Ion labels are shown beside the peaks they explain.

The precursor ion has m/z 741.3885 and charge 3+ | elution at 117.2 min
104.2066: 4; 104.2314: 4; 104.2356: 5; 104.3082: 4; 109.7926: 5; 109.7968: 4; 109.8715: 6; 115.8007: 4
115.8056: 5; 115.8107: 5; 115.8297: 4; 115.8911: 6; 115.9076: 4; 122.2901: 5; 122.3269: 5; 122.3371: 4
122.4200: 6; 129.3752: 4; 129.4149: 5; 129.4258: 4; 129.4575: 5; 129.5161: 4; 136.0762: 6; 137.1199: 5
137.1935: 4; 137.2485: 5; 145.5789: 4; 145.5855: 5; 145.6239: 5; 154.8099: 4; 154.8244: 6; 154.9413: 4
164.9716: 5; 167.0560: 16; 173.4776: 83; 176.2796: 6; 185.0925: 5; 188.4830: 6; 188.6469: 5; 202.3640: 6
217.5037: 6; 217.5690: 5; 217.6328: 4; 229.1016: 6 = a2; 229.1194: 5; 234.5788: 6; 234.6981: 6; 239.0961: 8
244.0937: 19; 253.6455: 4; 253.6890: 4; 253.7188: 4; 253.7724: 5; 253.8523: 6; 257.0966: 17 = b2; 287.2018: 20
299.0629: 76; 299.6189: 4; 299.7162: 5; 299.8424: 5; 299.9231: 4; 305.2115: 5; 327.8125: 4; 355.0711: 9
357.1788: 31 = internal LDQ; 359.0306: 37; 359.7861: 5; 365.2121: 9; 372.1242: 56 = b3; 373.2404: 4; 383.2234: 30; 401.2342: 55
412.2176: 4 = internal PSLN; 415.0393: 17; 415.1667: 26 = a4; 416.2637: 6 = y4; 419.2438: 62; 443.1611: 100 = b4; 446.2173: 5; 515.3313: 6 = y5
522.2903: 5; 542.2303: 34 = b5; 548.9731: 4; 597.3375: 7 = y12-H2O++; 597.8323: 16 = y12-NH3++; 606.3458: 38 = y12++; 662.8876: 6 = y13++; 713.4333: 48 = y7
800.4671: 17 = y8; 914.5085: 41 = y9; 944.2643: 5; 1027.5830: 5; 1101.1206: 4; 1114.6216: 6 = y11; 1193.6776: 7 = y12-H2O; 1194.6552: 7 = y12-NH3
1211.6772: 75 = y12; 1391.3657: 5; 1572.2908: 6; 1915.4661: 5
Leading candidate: C(+39.99)LDAVLDQLPSLNSPTVAGLR [0.75]
Precursor neutral mass: 2221.144 Da

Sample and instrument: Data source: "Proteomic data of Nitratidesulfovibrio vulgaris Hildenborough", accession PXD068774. Biological source: Nitratidesulfovibrio vulgaris str. Hildenborough. The sample: strain: Hildenborough DSM 644; material: whole cell pellet; treatment: no sulfamethoxazole; dose: 0 µM; medium: hydrogen, acetate, sulfate; time: day 31, late stationary phase; extract: tryptic digest of crude extract. Digestion protease: trypsin. The peptide ions were fragmented by HCD; the mass spectrometer was Orbitrap Fusion.